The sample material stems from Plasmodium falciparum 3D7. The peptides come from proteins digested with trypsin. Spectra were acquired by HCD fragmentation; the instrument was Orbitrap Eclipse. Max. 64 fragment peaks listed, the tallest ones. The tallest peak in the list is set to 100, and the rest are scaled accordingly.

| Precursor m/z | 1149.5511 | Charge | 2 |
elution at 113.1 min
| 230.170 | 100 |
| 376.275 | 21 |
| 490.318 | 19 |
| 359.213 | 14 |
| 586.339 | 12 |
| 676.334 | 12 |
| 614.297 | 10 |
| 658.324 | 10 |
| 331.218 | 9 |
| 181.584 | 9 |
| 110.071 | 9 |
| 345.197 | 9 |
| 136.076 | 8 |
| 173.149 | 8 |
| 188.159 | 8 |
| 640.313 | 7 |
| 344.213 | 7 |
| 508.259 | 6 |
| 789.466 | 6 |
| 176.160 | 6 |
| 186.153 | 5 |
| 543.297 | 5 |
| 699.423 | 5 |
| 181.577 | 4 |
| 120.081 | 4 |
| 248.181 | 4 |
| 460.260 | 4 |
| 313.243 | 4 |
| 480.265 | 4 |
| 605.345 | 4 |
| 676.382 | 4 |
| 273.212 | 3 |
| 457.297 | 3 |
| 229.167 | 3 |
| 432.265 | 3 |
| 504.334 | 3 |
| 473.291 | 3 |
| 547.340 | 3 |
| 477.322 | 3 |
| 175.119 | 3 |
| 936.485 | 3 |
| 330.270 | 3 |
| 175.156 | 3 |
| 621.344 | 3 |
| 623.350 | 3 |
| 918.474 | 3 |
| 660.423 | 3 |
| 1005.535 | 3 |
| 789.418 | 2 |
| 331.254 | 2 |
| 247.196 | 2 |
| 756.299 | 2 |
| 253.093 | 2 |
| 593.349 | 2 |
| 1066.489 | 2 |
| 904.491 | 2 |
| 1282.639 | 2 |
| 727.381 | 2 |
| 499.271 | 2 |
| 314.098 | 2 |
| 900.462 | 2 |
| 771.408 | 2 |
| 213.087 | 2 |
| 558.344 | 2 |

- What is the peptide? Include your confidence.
    [+229.1629]-ETTDLFY[+79.9663]NTDLADNK[+229.1629] (prob. 90%)

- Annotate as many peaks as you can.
  120.081 is Imm-F; 136.076 is Imm-Y; 230.170 is cleaved tag; 331.218 is a1+; 359.213 is b1+; 376.275 is y1+; 432.265 is a2+; 460.260 is b2+; 473.291 is y2-NH3+; 490.318 is y2+; 543.297 is b3-H2O+; 605.345 is y3+; 658.324 is b4-H2O+; 676.334 is b4+; 676.382 is y4+; 771.408 is b5-H2O+; 789.418 is b5+; 789.466 is y5+; 904.491 is y6+; 918.474 is b6-H2O+; 936.485 is b6+; 1005.535 is y7+

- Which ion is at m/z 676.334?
  mz=676.334; ion=b4+; description=the first 4 residues (ETTD), charge 1+

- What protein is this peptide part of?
  Protein CINCH (PF3D7_0407800, Q9U0K8), residues 1534 to 1548.

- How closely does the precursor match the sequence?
  The calculated m/z equals 1149.5508; accordingly, the error equals +0.3 ppm.

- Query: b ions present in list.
  b1, b2, b4, b5 and b6.